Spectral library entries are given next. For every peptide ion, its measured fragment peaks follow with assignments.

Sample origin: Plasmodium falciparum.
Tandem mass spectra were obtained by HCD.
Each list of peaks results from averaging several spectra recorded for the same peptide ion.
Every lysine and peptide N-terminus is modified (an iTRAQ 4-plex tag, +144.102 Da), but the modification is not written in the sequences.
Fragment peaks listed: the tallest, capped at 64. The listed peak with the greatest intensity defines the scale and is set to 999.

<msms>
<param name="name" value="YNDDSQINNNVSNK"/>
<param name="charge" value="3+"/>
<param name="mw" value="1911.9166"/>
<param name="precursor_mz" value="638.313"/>
<mz>101.071 102.055 110.072 129.066 129.103 133.061 136.076 145.108 147.114 175.120 184.073 185.057 186.125 195.041 197.130 198.089 200.141 201.124 202.083 212.068 216.099 226.084 228.135 228.183 229.094 230.079 244.094 291.216 308.175 309.085 326.112 343.138 361.151 369.664 370.156 388.233 404.301 405.260 422.218 425.180 474.283 475.264 486.283 488.225 492.292 537.245 588.834 591.361 652.273 705.405 721.294 738.319 739.305 756.331 802.424 819.448 839.368 849.353 867.364 899.441 916.466 933.492 980.449 1094.491</mz>
<ab>77 74 159 52 110 71 151 167 52 52 117 61 44 53 44 50 44 45 49 152 72 50 72 103 194 95 44 499 69 64 83 69 48 44 45 72 66 310 60 61 49 52 46 83 999 225 98 243 432 124 119 57 205 118 58 82 80 191 516 47 97 92 132 45</ab>
<annotation>"imm. Q" "" "" "" "" "" "imm. Y" "intact tag" "" "" "internal SN-H2O" "" "" "" "" "internal SQ-H2O" "internal IN-CO" "" "internal SN" "" "internal SQ" "" "internal IN" "" "internal NN" "internal ND" "" "y1" "b1" "" "" "internal NNN" "" "" "" "y2-NH3" "" "y2" "b2" "" "y3-H2O" "y3-NH3" "" "" "y3" "b3" "" "y4" "b4" "y5" "b5-H2O" "" "b5" "" "y6-NH3" "y6" "a6" "b6-H2O" "b6" "" "y7-NH3" "y7" "b7" "b8"</annotation>
</msms>
P(correct): 0.99

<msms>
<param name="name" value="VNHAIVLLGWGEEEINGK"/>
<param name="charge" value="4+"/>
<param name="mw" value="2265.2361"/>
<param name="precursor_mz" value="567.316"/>
<mz>110.072 129.103 130.051 130.066 132.081 136.076 141.066 145.108 155.082 159.078 159.092 170.045 184.072 187.072 187.087 197.129 213.088 215.140 216.114 228.183 231.098 234.147 241.083 244.109 248.144 259.093 283.663 291.216 298.104 301.131 316.115 326.208 340.206 348.238 356.126 358.222 373.153 375.742 388.738 389.740 427.245 428.226 432.285 445.254 446.284 460.278 462.282 467.287 473.250 495.282 502.825 531.336 538.325 558.340 564.323 575.367 651.410 652.887 679.404 704.409 778.473 891.558 1004.642 1061.668</mz>
<ab>68 46 69 425 100 52 49 137 50 93 885 77 51 261 69 97 50 61 102 65 68 49 263 184 167 211 487 360 49 71 89 167 689 833 46 112 49 156 45 947 73 53 59 341 306 49 999 115 62 248 49 105 57 62 46 245 46 105 427 83 377 179 47 71</ab>
<annotation>"imm. H" "" "" "" "" "" "" "intact tag" "" "internal GE-CO" "imm. W" "" "" "internal GE" "" "" "" "" "internal GW-CO" "" "internal EE-CO" "" "internal EE-H2O" "internal GW" "b3^2" "internal EE" "b4^2" "y1" "internal GEE-H2O" "internal GWG" "internal GEE" "" "b5^2" "y2" "" "b2" "internal WGE" "" "" "b6^2" "" "" "" "y3-NH3" "b7^2" "" "y3" "a3" "" "b3" "b8^2" "b9^2" "" "y4-NH3" "" "y4" "a5" "b11^2" "b5" "y5" "b6" "b7" "b8" "b9"</annotation>
</msms>
P(correct): 0.99

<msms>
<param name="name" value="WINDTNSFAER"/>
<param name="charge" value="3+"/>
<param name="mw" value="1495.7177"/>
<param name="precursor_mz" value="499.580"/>
<mz>101.072 102.055 110.072 129.066 129.103 130.087 136.076 145.109 145.114 147.114 150.059 156.078 158.093 171.077 173.093 175.120 177.103 186.088 199.073 201.088 207.114 208.644 235.109 261.092 268.095 269.126 284.126 287.137 287.186 288.205 291.217 294.183 304.163 322.224 331.192 340.164 348.218 356.185 358.174 372.276 375.201 388.270 400.271 404.302 444.277 516.283 522.271 537.283 546.292 558.317 573.342 574.345 581.292 609.304 643.443 671.438 673.348 703.388 705.336 706.321 709.357 710.360 723.347 756.387</mz>
<ab>79 124 320 74 379 127 830 435 80 161 94 92 177 75 130 853 73 73 77 115 194 310 92 125 97 129 81 111 119 163 661 82 204 124 574 99 77 84 112 128 999 155 463 160 303 75 443 112 102 318 109 125 126 510 147 142 526 83 74 204 138 151 346 105</ab>
<annotation>"" "imm. E" "" "" "" "" "" "intact tag" "" "" "" "" "y1-NH3" "" "internal AE-CO" "y1" "" "" "" "internal AE" "internal SF-CO" "" "internal SF" "" "" "" "" "y2-NH3" "" "" "" "" "y2" "" "b1" "" "" "" "y3-NH3" "" "y3" "" "" "" "b2" "" "y4" "" "" "b3" "" "" "" "y5" "" "" "b4" "" "y6-H2O" "y6-NH3" "" "" "y6" "b5-H2O"</annotation>
</msms>
P(correct): 0.99

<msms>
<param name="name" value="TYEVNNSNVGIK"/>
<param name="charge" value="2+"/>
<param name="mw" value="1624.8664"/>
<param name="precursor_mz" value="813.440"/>
<mz>110.072 129.103 136.076 145.109 145.114 157.134 175.120 200.068 218.162 228.135 228.183 230.198 246.158 258.194 271.141 291.216 299.137 375.237 385.222 392.265 404.301 409.222 412.221 420.260 444.260 461.323 462.250 480.261 506.308 510.271 533.773 538.266 554.776 558.303 560.392 577.346 615.307 636.808 637.337 674.435 691.391 705.369 751.380 761.468 792.387 804.929 805.412 806.415 820.403 865.419 875.514 921.444 978.455 989.556 1049.486 1068.511 1088.621 1148.558 1165.543 1182.551 1336.640 1368.619 1481.760 1483.707</mz>
<ab>197 116 166 624 81 79 288 127 153 92 115 128 215 154 110 999 487 109 77 284 196 100 227 86 371 517 115 79 125 145 77 569 105 163 149 246 122 80 214 94 71 94 102 134 107 104 82 160 106 81 105 121 172 200 335 73 113 88 79 96 114 73 110 98</ab>
<annotation>"" "" "imm. Y" "intact tag" "" "" "" "" "a1" "" "" "" "b1" "" "internal NVG" "y1" "" "" "" "" "y2" "b2" "" "" "" "y3" "" "" "" "a3" "" "b3" "" "" "y4" "" "" "" "b4" "y5" "" "" "b5" "y6" "" "p-NH3^2" "" "" "" "b6" "y7" "" "" "y8" "" "" "y9" "" "" "" "" "" "" ""</annotation>
</msms>
P(correct): 0.99

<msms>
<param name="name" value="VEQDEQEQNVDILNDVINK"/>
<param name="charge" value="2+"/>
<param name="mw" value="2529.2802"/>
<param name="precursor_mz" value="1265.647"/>
<mz>110.072 127.087 129.103 136.076 145.109 158.056 175.119 183.150 184.072 185.056 199.072 200.140 201.124 202.083 211.145 212.067 212.103 213.088 214.119 216.098 216.183 226.083 227.103 228.135 228.182 229.094 229.119 230.078 240.098 243.109 244.093 244.178 245.077 246.193 258.109 291.215 301.200 329.146 343.161 355.126 373.135 373.221 378.248 388.232 402.247 404.300 405.259 420.259 501.280 518.344 606.339 616.307 617.411 674.312 717.355 732.438 745.351 762.376 846.483 873.407 959.568 1002.448 1130.506 1244.556</mz>
<ab>275 104 90 251 596 117 154 76 78 56 59 108 94 89 66 107 110 60 68 87 121 90 75 117 232 140 66 155 105 57 137 151 80 62 85 999 119 99 108 67 68 169 75 139 80 108 578 84 184 323 97 495 201 73 56 82 247 86 108 167 98 136 60 60</ab>
<annotation>"" "" "" "" "intact tag" "" "" "" "" "" "" "internal LN-CO" "internal DI-CO" "internal ND-CO" "" "" "" "" "internal NV" "internal QD-CO" "a1" "" "" "internal LN" "" "" "internal DI" "internal ND" "internal EQ-H2O" "internal QN" "internal QD" "b1" "internal DE" "" "internal EQ" "y1" "" "internal NVD" "internal LND" "internal EQD-H2O" "internal EQD" "b2" "" "y2-NH3" "" "" "y2" "" "b3" "y3" "" "b4" "y4" "" "a5" "y5" "b5" "" "y6" "b6" "y7" "b7" "b8" "b9"</annotation>
</msms>
P(correct): 0.99